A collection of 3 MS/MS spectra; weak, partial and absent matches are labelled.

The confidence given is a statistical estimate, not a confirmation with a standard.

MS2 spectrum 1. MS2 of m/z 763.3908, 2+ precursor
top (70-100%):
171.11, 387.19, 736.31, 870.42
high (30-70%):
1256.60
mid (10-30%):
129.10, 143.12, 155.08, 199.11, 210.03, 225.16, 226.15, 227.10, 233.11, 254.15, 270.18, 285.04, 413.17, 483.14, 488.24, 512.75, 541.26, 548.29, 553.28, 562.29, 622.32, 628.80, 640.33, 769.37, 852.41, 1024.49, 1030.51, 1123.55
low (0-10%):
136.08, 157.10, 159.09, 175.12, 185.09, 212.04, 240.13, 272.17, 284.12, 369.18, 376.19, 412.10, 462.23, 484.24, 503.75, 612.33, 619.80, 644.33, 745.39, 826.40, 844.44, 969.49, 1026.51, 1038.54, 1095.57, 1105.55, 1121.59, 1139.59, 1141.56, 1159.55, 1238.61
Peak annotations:
y2	233.11
y4	387.19
y5	488.24
y8	844.44
y10	1030.51
y11	1159.55
y12	1256.60
y12++	628.80
b2	171.11
b3	270.18
b10	1038.54
b11	1139.59
y4-H2O	369.18
y12-H2O++	619.80
b11-H2O	1121.59
a2	143.12
int PGV	254.15
int PEG	284.12
int PEGE	413.17
int PEGEK	541.26
int PEGEKV	640.33
Best match: VAVPEGEKVETPGVD
Match probability: 99%
Elemental formula: C66H108N16O25
Monoisotopic mass: 1524.7672 Da
Bonds covered: 8 of 14
Source protein: Gap junction alpha-8 protein (GJA8, P48165)
Peptide ends: one end was not made by the enzyme

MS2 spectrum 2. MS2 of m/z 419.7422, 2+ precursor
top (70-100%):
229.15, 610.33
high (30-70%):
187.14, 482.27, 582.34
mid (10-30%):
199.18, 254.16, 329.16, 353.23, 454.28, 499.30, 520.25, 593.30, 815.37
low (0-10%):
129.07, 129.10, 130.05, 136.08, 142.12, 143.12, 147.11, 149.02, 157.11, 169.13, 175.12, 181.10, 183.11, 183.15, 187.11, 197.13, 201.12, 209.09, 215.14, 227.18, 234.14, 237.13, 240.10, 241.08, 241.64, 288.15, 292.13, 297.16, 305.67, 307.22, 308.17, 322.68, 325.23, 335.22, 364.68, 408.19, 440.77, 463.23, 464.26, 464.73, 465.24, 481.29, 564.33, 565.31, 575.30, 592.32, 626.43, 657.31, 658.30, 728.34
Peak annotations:
y2	229.15
b2	254.16
b3	353.23
b4	482.27
b4++	241.64
b5	610.33
b5++	305.67
b2-NH3	237.13
b3-H2O	335.22
b4-H2O	464.26
b5-H2O	592.32
b5-NH3	593.30
b5-NH3++	297.16
a3	325.23
a4	454.28
a5	582.34
int PV-CO	169.13
int PV	197.13
Best match: RPVEQPL
Match probability: 75%

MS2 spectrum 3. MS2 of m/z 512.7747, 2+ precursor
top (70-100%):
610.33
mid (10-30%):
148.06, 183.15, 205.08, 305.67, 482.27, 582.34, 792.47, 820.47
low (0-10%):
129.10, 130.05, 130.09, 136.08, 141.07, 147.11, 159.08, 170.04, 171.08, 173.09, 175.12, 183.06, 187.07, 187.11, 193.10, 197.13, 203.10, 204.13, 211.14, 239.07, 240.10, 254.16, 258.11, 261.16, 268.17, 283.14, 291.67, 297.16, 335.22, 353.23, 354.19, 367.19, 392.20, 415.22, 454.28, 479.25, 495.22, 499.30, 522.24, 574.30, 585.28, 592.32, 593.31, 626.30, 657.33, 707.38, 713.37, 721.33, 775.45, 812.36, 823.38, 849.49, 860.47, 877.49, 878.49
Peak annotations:
y1	148.06
y2	205.08
y4	415.22
b2	254.16
b3	353.23
b4	482.27
b5	610.33
b5++	305.67
b6	707.38
b6++	354.19
b7	820.47
b8	877.49
y1-H2O	130.05
y2-H2O	187.07
b3-H2O	335.22
b5-H2O	592.32
b5-NH3++	297.16
b8-NH3	860.47
a4	454.28
a5	582.34
a7	792.47
a8	849.49
int PL-CO	183.15
int PV	197.13
int PL	211.14
int EQ-H2O	240.10
int EQ	258.11
int PLG	268.17
Best match: RPVEQPLGE
Match probability: 99%
Elemental formula: C44H73N13O15
Monoisotopic mass: 1023.5349 Da
Bonds covered: 7 of 8
Source protein: Gap junction alpha-8 protein (GJA8, P48165)
Peptide ends: one end was not made by the enzyme

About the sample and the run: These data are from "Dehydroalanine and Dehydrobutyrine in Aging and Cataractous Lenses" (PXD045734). Sample from Homo sapiens. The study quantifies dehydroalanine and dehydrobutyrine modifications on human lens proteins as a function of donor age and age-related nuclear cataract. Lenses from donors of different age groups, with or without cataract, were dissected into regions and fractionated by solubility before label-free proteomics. The protease used was trypsin. Instrument: Q Exactive, HCD.